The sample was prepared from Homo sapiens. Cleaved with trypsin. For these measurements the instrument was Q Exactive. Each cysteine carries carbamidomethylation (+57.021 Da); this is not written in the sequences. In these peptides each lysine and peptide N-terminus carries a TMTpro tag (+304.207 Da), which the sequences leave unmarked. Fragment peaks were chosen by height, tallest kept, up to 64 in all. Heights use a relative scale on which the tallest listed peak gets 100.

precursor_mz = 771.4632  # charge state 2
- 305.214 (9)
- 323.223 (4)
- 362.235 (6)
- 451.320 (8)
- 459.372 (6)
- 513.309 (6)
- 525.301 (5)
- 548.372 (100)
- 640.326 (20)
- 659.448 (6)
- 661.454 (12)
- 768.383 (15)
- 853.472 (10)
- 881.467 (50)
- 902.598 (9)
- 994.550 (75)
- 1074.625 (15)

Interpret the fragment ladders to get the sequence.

Precursor m/z 771.4632 at 2+ works out to 1540.912 Da neutral mass.

y series, C-terminal end first, starting from the mass of water plus a proton (19.018):
y1 451.320: +432.302 = K(+304.21)
y2 548.372: +97.052 = P
y3 661.454: +113.082 = L/I
y5 902.598: +241.144 = a gap (could be L/I + Q, in either order)
Step from the last y ion to MH+: 639.32 = residues not identified by this step

Starting from a proton (1.007), the b series reads from the N-terminus:
b1 362.235: +361.228 = G with the terminal +304.21
b2 525.301: +163.066 = Y
b3 640.326: +115.025 = D
b4 768.383: +128.057 = Q
b5 881.467: +113.084 = L/I
b6 994.550: +113.083 = L/I
Whole peptide (MH+, less water) minus the last b ion: 529.36 = a gap (could be K(+304.21) + P, in either order)

Matched peptide: GYDQIIPK. Calculated mass: 1540.911 Da. Telling L from I takes more than these masses.

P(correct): 99%
What each peak is: tag ion at 305.214 | b1 at 362.235 | y1 at 451.320 | b2 at 525.301 | y2 at 548.372 | b3 at 640.326 | y3 at 661.454 | b4 at 768.383 | a5 at 853.472 | b5 at 881.467 | y5 at 902.598 | b6 at 994.550